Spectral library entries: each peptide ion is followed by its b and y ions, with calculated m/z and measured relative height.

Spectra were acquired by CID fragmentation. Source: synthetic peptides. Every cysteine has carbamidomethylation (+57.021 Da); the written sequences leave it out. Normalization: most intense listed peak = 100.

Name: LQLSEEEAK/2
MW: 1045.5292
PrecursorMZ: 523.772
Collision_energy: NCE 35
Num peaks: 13
218.150 3 y2+
242.150 38 b2+
347.193 1 y3+
355.234 11 b3+
442.266 1 b4+
467.230 6 y8++
476.235 3 y4+
605.278 4 y5+
692.310 33 y6+
805.394 100 y7+
829.394 3 b7+
900.431 1 b8+
933.452 2 y8+

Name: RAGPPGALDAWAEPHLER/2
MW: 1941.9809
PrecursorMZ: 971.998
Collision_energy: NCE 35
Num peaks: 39
417.246 1 y3+
536.294 1 b6+
546.783 1 b11++
554.305 1 y4+
582.301 2 b12++
607.331 2 b7+
612.294 1 y10++
646.823 1 b13++
651.357 62 y5+
695.349 1 b14++
704.354 2 y12++
720.415 8 b8+
763.879 8 b15++
780.400 5 y6+
781.392 1 y14++
820.421 4 b16++
829.918 4 y15++
835.442 100 b9+
851.437 3 y7+
858.429 4 y16++
884.942 10 b17++
893.947 6 y17++
906.479 8 b10+
1037.516 3 y8+
1092.558 4 b11+
1108.553 92 y9+
1163.596 9 b12+
1223.580 4 y10+
1292.638 73 b13+
1336.664 2 y11+
1389.691 3 b14+
1407.702 1 y12+
1526.750 2 b15+
1561.776 2 y14+
1639.834 1 b16+
1658.828 3 y15+
1715.850 4 y16+
1768.877 14 b17+
1786.887 4 y17+

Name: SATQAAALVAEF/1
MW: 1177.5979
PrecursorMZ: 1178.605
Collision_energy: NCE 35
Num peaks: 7
530.257 1 b6+
601.294 6 b7+
649.356 2 y6+
714.378 23 b8+
813.446 76 b9+
884.484 34 b10+
1013.526 100 b11+